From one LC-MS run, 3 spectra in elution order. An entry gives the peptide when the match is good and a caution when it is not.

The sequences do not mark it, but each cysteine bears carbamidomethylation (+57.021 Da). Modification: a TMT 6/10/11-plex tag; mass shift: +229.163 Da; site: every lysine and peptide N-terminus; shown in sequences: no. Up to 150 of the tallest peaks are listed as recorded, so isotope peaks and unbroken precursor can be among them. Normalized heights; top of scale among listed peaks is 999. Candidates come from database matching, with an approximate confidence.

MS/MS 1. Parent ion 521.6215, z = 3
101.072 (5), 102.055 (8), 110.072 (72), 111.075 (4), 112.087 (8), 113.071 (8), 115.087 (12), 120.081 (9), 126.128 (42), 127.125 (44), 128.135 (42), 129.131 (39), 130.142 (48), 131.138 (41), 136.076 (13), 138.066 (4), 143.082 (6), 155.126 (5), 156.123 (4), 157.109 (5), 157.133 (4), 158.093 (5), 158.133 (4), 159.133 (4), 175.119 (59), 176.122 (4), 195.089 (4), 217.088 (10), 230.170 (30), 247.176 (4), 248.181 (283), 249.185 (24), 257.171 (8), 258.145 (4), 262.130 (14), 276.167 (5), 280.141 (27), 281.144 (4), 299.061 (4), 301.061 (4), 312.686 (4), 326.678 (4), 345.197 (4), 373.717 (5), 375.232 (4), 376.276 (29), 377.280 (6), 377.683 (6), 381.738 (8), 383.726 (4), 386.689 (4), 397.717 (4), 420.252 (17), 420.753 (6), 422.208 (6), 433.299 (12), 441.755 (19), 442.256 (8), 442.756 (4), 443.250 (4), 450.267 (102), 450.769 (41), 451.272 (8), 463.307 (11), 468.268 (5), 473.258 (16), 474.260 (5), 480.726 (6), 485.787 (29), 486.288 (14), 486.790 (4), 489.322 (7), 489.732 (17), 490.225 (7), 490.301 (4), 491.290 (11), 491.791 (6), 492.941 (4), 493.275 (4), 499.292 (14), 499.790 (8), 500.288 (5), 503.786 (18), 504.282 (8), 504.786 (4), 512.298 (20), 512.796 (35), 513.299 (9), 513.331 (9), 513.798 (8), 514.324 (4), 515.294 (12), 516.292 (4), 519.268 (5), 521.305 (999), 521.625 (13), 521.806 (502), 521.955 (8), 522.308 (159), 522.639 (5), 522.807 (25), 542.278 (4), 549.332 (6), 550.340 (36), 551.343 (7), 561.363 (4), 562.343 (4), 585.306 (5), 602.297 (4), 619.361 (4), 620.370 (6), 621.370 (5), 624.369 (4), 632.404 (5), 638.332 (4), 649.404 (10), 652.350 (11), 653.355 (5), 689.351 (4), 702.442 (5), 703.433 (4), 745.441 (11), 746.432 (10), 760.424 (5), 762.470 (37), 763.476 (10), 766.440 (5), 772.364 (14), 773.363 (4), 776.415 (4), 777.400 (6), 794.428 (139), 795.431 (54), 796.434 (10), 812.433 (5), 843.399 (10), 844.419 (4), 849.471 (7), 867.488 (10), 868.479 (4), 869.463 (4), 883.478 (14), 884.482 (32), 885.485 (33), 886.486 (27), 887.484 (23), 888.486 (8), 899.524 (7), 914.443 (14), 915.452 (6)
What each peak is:
y1	376.276
y2	463.307
y3	550.340
y4	649.404
b1	345.197
b2	473.258
b5	772.364
b6	843.399
b7	914.443
y5-H2O	702.442
imm Q	101.072
cleaved tag	230.170
tag reporter	126.128
tag reporter	127.125
tag reporter	128.135
tag reporter	129.131
tag reporter	130.142
tag reporter	131.138
y1 M+1	377.280
b2 M+1	474.260
y3 M+1	551.343
b5 M+1	773.363
b7 M+1	915.452
Proposed peptides:
  DQPSDAAVSSK | 0.90
Precursor error: +4.7 ppm
Protein match: Mitogen-activated protein kinase 9 (Mapk9, P49186)

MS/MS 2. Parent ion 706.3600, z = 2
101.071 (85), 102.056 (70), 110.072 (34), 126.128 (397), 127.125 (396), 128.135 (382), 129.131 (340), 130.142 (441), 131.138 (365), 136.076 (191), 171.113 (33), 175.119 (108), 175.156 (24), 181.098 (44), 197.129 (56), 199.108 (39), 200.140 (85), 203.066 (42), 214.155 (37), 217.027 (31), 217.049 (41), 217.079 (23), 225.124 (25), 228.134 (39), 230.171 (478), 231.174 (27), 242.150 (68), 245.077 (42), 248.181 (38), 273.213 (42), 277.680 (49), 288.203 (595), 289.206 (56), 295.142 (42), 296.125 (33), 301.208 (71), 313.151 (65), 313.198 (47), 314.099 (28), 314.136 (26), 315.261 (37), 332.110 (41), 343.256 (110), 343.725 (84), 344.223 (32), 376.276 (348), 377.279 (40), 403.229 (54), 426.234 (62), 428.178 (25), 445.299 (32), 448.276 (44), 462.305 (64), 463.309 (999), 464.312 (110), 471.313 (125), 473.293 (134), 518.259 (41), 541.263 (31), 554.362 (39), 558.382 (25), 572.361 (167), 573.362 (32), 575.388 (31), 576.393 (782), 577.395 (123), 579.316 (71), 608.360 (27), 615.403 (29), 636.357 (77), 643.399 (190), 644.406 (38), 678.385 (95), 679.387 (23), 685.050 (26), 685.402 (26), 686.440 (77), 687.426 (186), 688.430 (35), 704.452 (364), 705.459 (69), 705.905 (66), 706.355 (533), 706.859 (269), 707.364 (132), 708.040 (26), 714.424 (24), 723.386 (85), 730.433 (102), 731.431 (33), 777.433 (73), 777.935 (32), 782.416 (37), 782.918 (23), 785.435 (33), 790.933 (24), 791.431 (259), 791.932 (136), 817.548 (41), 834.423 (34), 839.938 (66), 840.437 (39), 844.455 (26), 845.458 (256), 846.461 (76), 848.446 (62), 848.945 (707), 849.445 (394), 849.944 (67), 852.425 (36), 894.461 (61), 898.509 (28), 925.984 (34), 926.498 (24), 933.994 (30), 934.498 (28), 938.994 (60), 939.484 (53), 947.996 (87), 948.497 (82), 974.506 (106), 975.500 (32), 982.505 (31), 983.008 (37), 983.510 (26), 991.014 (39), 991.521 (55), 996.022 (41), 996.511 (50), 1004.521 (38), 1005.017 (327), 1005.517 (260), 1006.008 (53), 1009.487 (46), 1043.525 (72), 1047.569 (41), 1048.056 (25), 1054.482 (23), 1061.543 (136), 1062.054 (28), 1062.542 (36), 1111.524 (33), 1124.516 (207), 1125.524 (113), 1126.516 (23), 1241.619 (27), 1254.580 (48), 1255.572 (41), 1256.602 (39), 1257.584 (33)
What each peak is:
y1	175.119
y2	288.203
y3	403.229
y4	518.259
b1	301.208
b2	448.276
b3	579.316
b4	678.385
b6	894.461
b7	1009.487
b8	1124.516
a1	273.213
prec(2+)	706.355
cleaved tag	230.171
tag reporter	126.128
tag reporter	127.125
tag reporter	128.135
tag reporter	129.131
tag reporter	130.142
tag reporter	131.138
cleaved tag M+1	231.174
y2 M+1	289.206
b4 M+1	679.387
prec(2+) M+1	706.859
prec(2+) M+2	707.364
b8 M+1	1125.524
Proposed peptides:
  AFMVTDDDIR | 0.90
Precursor error: +2.7 ppm
Probably mixed in: LQTASDESYKDPTNIQLSK, charge 4, m/z 707.15; its peaks: y1 376.276, y2 463.309, b2 471.313, b3 572.361, y3 576.393, b4 643.399, y4 704.452, b5 730.433, b6 845.458, b7 974.506

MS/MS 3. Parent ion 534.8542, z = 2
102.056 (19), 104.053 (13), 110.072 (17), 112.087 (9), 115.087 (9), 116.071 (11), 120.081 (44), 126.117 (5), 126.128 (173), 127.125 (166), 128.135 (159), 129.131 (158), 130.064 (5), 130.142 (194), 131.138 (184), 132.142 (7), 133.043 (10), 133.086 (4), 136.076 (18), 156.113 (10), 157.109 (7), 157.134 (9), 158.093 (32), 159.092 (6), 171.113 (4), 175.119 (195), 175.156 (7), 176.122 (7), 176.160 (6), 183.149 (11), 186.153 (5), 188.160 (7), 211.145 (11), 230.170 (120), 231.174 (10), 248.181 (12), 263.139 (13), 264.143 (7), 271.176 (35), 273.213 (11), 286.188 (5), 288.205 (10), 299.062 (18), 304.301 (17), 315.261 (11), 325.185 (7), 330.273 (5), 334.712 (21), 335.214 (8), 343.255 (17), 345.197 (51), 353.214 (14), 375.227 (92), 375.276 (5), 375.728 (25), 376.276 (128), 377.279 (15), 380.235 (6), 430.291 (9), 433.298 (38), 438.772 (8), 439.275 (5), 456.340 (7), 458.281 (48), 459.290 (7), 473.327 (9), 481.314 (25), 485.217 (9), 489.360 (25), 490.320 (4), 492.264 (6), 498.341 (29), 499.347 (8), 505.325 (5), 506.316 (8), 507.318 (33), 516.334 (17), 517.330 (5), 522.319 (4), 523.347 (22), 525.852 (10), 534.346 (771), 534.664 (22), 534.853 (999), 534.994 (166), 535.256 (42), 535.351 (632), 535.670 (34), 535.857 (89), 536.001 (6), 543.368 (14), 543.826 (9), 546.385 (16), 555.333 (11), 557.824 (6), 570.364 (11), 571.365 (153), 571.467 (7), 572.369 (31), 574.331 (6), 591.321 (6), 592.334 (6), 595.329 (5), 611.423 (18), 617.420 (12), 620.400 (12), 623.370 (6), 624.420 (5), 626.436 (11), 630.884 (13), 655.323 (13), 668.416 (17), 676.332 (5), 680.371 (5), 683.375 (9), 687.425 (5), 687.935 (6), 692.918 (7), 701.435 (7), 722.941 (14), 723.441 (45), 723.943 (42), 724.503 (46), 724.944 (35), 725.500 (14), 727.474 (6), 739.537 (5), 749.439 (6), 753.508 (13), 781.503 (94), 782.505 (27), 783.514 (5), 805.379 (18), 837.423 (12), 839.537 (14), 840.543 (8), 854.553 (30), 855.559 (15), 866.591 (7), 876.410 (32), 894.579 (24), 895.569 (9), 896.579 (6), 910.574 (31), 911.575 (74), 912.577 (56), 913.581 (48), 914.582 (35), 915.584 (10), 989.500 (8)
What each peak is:
y1	175.119
y2	288.205
y4	498.341
y5	611.423
y6	724.503
b1	345.197
b2	458.281
b3	571.365
b4	668.416
b5	781.503
b6	894.579
y1-H2O	157.109
y1-NH3	158.093
y2-NH3	271.176
y4-NH3	481.314
a2	430.291
a3	543.368
a5	753.508
a6	866.591
prec-H2O(2+)	525.852
prec(2+)	534.853
imm R-NH3	112.087
cleaved tag	230.170
tag reporter	126.117
tag reporter	126.128
tag reporter	127.125
tag reporter	128.135
tag reporter	129.131
tag reporter	130.142
tag reporter	131.138
tag reporter M+1	132.142
y1 M+1	176.122
cleaved tag M+1	231.174
y4 M+1	499.347
prec(2+) M+1	535.351
prec(2+) M+2	535.857
b3 M+1	572.369
b5 M+1	782.505
b5 M+2	783.514
Proposed peptides:
  DLLPLLR | 0.45
  DLLPLIR | 0.45

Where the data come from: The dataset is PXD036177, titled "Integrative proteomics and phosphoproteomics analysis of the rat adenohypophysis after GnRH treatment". The sample was prepared from Rattus norvegicus. Conditions of this sample: material: adenohypophysis; multiplexed conditions: negative control and GnRH (gonadorelin) treated. Protein digestion was performed with trypsin. Note that the data were acquired on Q Exactive HF with HCD fragmentation.